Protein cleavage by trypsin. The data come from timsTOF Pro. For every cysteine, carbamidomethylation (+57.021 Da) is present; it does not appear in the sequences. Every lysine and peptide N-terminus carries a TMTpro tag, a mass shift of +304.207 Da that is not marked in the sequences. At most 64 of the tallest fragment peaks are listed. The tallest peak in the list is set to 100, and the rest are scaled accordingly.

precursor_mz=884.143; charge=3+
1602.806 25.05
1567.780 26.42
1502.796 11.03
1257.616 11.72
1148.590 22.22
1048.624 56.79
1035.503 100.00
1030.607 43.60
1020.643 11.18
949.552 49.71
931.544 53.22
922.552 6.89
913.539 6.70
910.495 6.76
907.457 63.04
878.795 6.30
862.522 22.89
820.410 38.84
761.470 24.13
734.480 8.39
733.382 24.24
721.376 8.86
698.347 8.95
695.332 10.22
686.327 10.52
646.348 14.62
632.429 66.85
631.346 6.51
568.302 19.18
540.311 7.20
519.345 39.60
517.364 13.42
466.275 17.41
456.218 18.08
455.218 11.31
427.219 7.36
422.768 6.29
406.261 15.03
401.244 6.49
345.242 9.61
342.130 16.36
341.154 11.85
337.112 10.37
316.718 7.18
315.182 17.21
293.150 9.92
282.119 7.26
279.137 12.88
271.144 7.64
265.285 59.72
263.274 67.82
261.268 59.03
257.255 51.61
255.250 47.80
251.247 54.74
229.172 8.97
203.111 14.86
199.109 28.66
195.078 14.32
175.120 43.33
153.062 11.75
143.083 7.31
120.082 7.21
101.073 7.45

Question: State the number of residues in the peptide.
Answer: Peptide length = 21 residues.

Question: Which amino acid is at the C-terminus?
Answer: It is arginine (R).

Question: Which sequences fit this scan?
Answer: TLIETSVPEDLIQSSSTEQLR 0.99

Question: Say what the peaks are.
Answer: 175.120 (y1), 342.130 (int PED), 406.261 (b1), 519.345 (b2), 631.346 (y11++), 632.429 (b3), 646.348 (y5), 733.382 (y6), 761.470 (b4), 820.410 (y7), 862.522 (b5), 907.457 (y8), 931.544 (b6-H2O), 949.552 (b6), 1030.607 (b7-H2O), 1035.503 (y9), 1048.624 (b7), 1148.590 (y10), 1602.806 (y14)

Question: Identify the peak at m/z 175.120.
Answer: The peak at m/z 175.120 is y1: the last residue (R), charge 1+.

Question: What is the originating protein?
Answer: Dual E2 ubiquitin-conjugating enzyme/E3 ubiquitin-protein ligase BIRC6 (Birc6, A0A9J7GBH6), residues 2018 to 2038; number of other genes with the same peptide: 1.

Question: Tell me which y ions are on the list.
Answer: y1, y5, y6, y7, y8, y9, y10, y11 and y14.

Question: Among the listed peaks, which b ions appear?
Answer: b1, b2, b3, b4, b5, b6 and b7.